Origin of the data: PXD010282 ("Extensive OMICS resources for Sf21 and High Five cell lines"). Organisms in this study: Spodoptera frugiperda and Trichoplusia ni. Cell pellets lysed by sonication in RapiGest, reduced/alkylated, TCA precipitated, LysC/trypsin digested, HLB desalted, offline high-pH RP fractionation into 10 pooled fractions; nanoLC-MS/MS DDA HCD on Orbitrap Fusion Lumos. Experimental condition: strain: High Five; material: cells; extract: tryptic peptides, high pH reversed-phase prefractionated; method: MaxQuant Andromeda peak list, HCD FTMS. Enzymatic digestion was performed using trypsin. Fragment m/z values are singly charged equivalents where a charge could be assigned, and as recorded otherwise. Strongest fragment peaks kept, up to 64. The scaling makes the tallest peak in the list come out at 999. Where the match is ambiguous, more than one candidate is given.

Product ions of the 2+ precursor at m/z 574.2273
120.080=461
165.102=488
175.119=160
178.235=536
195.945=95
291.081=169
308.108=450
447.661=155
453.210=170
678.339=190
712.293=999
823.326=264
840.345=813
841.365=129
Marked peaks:
| m/z | ion |
|---|---|
| 175.12 | y1 +R |
| 453.21 | y3 +YD |
| 712.29 | y6 +SGD |
| 840.35 | y7 +Q |
| 308.11 | b2 +FC[Carbamidomethyl] |
| 823.33 | y7-NH3 |
| 120.08 | immonium F |
Ranking:
#1 FC[Carbamidomethyl]QSGDYDR: very high, 99%
Molecular formula: C47H66N14O18S
Calculated mass: 1146.4400 Da
Mass error: +0.0 ppm
Intensity explained: 65%
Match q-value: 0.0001
Stretches of unproven order: F1-C2, S4-D6, Y7-D8